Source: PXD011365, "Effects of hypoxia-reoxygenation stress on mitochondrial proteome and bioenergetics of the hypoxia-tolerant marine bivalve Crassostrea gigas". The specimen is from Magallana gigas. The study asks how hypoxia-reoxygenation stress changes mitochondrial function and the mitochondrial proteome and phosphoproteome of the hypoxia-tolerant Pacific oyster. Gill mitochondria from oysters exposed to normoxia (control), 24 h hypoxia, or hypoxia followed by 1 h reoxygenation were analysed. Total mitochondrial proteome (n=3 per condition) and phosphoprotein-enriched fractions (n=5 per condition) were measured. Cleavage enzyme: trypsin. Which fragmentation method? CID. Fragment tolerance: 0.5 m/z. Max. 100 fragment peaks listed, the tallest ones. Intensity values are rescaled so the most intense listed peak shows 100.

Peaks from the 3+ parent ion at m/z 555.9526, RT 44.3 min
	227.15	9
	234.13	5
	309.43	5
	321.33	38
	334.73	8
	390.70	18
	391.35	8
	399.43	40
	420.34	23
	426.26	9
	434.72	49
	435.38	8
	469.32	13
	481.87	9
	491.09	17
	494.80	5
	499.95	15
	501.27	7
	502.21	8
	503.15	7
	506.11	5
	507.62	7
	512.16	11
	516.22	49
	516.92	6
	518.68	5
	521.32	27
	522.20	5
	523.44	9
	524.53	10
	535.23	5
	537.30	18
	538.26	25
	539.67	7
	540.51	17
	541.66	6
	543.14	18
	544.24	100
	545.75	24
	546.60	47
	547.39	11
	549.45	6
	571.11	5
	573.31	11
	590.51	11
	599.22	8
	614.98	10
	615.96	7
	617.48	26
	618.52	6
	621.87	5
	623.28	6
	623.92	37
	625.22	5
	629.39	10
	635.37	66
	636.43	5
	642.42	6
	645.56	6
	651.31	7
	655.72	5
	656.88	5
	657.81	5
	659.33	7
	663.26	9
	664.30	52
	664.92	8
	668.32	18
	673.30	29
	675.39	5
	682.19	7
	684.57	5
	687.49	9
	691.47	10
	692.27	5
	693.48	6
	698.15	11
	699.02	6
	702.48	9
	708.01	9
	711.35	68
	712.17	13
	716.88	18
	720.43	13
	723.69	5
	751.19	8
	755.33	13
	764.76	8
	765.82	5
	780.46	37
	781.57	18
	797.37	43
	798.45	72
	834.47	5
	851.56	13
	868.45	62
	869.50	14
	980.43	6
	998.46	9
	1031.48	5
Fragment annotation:
234.13  y2
321.33  y3
420.34  y4
521.32  y5
635.37  y6
798.45  y7
998.46  y9
499.95  y9++
599.22  y11++
663.26  y12++
720.43  y13++
227.15  b2
469.32  b4
668.32  b6
797.37  b7
399.43  b7++
868.45  b8
434.72  b8++
1031.48  b9
516.22  b9++
573.31  b10++
623.92  b11++
673.30  b12++
716.88  b13++
614.98  b11-H2O++
664.30  b12-H2O++
708.01  b13-H2O++
522.20  y5 isotope
636.43  y6 isotope
Suggested sequence: ILNQAQEAYNTVSSK, probability 99%
Mods: none
Molecular formula: C71H116N20O26
Monoisotopic mass: 1664.8370 Da
Cleavages seen: 11 of 14
Residues whose order the peaks leave open: A5-Q6, S14-K15